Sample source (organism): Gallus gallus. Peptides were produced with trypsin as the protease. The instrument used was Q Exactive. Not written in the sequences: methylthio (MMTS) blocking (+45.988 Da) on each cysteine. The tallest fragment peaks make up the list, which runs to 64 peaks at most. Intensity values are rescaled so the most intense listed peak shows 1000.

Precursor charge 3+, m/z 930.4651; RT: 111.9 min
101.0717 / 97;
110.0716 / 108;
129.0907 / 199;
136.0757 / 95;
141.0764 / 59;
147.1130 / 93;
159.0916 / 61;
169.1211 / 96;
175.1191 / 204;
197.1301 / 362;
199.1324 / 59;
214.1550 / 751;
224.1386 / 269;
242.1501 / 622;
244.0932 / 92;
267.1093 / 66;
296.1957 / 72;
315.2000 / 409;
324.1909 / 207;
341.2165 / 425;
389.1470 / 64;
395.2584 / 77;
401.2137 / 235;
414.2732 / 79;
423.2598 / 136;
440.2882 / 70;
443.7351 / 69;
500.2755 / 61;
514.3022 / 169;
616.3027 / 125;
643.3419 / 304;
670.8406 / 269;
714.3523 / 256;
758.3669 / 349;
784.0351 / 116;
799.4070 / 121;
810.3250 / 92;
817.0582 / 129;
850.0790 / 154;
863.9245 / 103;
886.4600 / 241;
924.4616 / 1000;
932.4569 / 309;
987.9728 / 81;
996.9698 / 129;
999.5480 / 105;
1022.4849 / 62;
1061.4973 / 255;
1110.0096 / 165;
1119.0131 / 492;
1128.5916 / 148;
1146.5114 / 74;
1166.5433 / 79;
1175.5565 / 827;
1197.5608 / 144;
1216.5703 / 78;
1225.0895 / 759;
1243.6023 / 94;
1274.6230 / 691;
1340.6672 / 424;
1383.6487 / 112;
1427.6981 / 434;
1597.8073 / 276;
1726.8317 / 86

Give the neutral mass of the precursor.
That works out to 2788.373 Da: (m/z − 1.00728) × 3.

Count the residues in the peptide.
Peptide length = 24 residues.

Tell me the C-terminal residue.
It is arginine (R).

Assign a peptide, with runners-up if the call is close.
{"QLVVLDEEHEGISPDELKDELPER": "99%"}

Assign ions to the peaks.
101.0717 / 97 [a1];
110.0716 / 108 [imm(H)];
129.0907 / 199 [?];
136.0757 / 95 [?];
141.0764 / 59 [?];
147.1130 / 93 [?];
159.0916 / 61 [?];
169.1211 / 96 [?];
175.1191 / 204 [y1];
197.1301 / 362 [?];
199.1324 / 59 [?];
214.1550 / 751 [a2];
224.1386 / 269 [b2-H2O];
242.1501 / 622 [b2];
244.0932 / 92 [?];
267.1093 / 66 [internal EH];
296.1957 / 72 [?];
315.2000 / 409 [?];
324.1909 / 207 [b3-NH3];
341.2165 / 425 [b3];
389.1470 / 64 [?];
395.2584 / 77 [?];
401.2137 / 235 [y3];
414.2732 / 79 [?];
423.2598 / 136 [b4-NH3];
440.2882 / 70 [b4];
443.7351 / 69 [y7^2];
500.2755 / 61 [y8^2];
514.3022 / 169 [y4];
616.3027 / 125 [b11-H2O^2];
643.3419 / 304 [y5];
670.8406 / 269 [y11^2];
714.3523 / 256 [y12^2];
758.3669 / 349 [y6];
784.0351 / 116 [?];
799.4070 / 121 [y14^2];
810.3250 / 92 [?];
817.0582 / 129 [y21^3];
850.0790 / 154 [y22^3];
863.9245 / 103 [y15^2];
886.4600 / 241 [y7];
924.4616 / 1000 [precursor-H2O^3];
932.4569 / 309 [y16^2];
987.9728 / 81 [y17-H2O^2];
996.9698 / 129 [y17^2];
999.5480 / 105 [y8];
1022.4849 / 62 [?];
1061.4973 / 255 [y18^2];
1110.0096 / 165 [y19-H2O^2];
1119.0131 / 492 [y19^2];
1128.5916 / 148 [y9];
1146.5114 / 74 [?];
1166.5433 / 79 [y20-H2O^2];
1175.5565 / 827 [y20^2];
1197.5608 / 144 [?];
1216.5703 / 78 [y21-NH3^2];
1225.0895 / 759 [y21^2];
1243.6023 / 94 [y10];
1274.6230 / 691 [y22^2];
1340.6672 / 424 [y11];
1383.6487 / 112 [?];
1427.6981 / 434 [y12];
1597.8073 / 276 [y14];
1726.8317 / 86 [y15]